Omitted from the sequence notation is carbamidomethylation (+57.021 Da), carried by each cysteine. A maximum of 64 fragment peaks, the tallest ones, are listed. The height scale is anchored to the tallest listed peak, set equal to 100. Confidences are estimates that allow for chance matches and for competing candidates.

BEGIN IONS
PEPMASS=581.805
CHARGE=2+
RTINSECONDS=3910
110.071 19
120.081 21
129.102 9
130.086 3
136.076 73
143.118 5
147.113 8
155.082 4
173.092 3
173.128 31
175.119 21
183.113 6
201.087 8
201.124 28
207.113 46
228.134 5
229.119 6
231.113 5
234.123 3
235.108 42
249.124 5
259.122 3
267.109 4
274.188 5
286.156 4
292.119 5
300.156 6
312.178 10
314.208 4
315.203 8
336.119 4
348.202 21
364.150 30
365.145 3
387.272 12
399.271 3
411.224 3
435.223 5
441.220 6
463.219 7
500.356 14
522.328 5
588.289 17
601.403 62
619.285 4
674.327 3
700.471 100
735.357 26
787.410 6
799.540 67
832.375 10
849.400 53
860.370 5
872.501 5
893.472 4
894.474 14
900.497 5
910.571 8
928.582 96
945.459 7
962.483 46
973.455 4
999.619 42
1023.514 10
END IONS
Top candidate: SLLNFFEHR
Est. probability: 99%
PTMs: none; Monoisotopic mass: 1161.5931 Da; Explained intensity: 28%; Bonds covered: 7 of 8; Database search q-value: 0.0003
Peak identities: 110.071 [immonium H] | 120.081 [immonium F] | 173.128 [a2] | 175.119 [y1] | 183.113 [b2-18] | 201.124 [b2] | 312.178 [y2] | 314.208 [b3] | 411.224 [b4-17] | 441.220 [y3] | 588.289 [y4] | 735.357 [y5] | 832.375 [y6-17] | 849.400 [y6] | 945.459 [y7-17] | 962.483 [y7]

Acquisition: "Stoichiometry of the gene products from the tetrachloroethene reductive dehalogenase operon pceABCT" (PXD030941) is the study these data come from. Protease for the digest: trypsin. Measurements were performed with Orbitrap Exploris 480 as the instrument.